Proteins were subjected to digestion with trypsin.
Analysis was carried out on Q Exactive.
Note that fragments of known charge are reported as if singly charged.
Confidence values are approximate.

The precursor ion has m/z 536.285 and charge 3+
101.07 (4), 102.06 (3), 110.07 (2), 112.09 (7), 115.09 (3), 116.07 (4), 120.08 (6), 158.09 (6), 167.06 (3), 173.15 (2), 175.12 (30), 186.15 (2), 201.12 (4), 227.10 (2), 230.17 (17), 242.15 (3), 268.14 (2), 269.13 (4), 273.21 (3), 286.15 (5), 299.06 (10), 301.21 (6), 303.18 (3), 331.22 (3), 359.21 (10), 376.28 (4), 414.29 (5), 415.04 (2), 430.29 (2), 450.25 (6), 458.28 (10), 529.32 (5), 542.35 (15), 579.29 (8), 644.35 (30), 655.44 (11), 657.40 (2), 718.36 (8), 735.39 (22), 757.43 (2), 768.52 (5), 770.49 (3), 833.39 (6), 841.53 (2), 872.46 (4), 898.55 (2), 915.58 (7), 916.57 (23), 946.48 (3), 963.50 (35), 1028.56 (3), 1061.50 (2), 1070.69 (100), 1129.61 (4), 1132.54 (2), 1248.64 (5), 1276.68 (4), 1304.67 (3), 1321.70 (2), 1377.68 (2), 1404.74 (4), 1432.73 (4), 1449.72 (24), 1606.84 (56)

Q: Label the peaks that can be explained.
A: imm(Q) at 101.07 | imm(E) at 102.06 | imm(R-NH3) at 112.09 | imm(F) at 120.08 | y(1)-NH3 at 158.09 | y(1) at 175.12 | cleaved tag at 230.17 | y(2)-NH3 at 286.15 | y(2) at 303.18 | a(1) at 331.22 | b(1) at 359.21 | a(2) at 430.29 | y(3) at 450.25 | b(2) at 458.28 | b(3) at 529.32 | y(4) at 579.29 | b(4) at 644.35 | y(5)-NH3 at 718.36 | y(5) at 735.39 | b(5) at 757.43 | y(6)-NH3 at 833.39 | b(6) at 872.46 | y(7)-NH3 at 946.48 | y(7) at 963.50 | b(7) at 1028.56 | y(8)-NH3 at 1061.50 | y(9)-NH3 at 1132.54 | y(10) at 1248.64 | a(9) at 1276.68 | b(9) at 1304.67 | a(10) at 1404.74 | b(10) at 1432.73 | precursor at 1606.84

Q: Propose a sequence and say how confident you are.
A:
- [+229.1629]-EVADLDREFQR (confidence 99%)

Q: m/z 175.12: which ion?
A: It is y(1) at m/z 175.12: the last residue (R), charge 1+.

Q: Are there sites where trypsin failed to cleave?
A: 1, after R7.

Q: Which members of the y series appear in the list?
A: y1, y2, y3, y4, y5, y7 and y10.

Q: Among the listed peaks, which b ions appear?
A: b1, b2, b3, b4, b5, b6, b7, b9 and b10.